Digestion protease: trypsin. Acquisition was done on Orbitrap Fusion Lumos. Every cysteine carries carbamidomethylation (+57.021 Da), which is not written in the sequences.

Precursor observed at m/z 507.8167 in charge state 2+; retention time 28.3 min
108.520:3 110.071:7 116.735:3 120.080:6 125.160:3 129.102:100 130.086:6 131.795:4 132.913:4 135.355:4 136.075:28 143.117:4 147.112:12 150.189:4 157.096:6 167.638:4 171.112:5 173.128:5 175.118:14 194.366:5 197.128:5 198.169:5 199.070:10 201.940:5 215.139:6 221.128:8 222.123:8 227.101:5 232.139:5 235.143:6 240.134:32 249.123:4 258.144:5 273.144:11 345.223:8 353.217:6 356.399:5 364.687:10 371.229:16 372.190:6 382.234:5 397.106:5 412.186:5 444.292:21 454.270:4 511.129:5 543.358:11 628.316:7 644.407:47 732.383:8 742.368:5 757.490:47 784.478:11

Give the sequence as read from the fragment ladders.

The precursor at m/z 507.8167, charge 2+, has a neutral mass of 1013.619 Da.

We read the y series from the C-terminus, starting from water plus a proton (19.018):
y1 175.118: +156.100 = R
y2 232.139: +57.021 = G
y3 345.223: +113.084 = L/I
y4 444.292: +99.069 = V
y5 543.358: +99.066 = V
y6 644.407: +101.049 = T
y7 757.490: +113.083 = L/I
From the end of the y ladder to the whole peptide (MH+): 257.14 = a gap consistent with A + W, or E + K, or R + T

b-ion ladder, read starting at the N-terminus, from a single proton (1.007):
b2 258.144: +257.137 = a gap consistent with E + K, or R + T
b3 371.229: +113.085 = L/I

These steps get as far as <257.137>LTVVLGR, leaving the gaps open. Any L could be I.

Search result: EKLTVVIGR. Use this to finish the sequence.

257.137 Da is EK, whose residues add up to 257.138.
Peptide mass: 1013.623 Da (calculated).

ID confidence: confident
Interpreted peaks: 175.118 is y1 | 232.139 is y2 | 240.134 is b2-18 | 258.144 is b2 | 345.223 is y3 | 353.217 is b3-18 | 371.229 is b3 | 444.292 is y4 | 543.358 is y5 | 644.407 is y6 | 757.490 is y7